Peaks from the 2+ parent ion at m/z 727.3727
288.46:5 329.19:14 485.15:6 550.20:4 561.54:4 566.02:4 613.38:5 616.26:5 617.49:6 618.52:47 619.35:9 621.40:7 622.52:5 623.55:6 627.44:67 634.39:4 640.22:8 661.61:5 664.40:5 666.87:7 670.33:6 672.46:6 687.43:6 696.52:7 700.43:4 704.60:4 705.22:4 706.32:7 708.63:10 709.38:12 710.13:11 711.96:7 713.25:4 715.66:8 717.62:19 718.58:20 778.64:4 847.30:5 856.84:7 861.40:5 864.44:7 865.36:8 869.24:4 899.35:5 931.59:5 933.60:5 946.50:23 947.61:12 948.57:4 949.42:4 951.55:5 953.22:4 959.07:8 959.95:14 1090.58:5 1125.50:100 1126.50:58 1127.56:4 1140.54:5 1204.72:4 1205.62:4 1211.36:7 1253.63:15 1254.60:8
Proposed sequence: TVQPEFMDLFVK [strong]
Mods: none
Mass error: -1.0 ppm
Explained intensity: 49%
Bond coverage: 4 of 11
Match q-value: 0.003
Protein match: Uncharacterized protein (KP509_31G070200, A0A8T2R0G5)
Position in protein: 109-120
Neutral mass: 1452.731 Da
Annotation: 1125.50 [y9]; 627.44 [y10^2]; 1126.50 [y9 13C]; 618.52 [y10-H2O^2]; 718.58 [precursor-H2O^2]; 1253.63 [y10]; 329.19 [b3]; 1254.60 [y10 13C]; 621.40 [y5]; 899.35 [y7]

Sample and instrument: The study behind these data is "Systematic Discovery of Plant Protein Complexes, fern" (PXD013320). Taxon: Ceratopteris richardii. Sample conditions: run type: fraction series; material: frond extract; extract: native extract, size exclusion chromatography. The sample was digested using trypsin. Instrument of acquisition: Orbitrap Fusion. The fragment scans are low resolution (about ±0.5 m/z).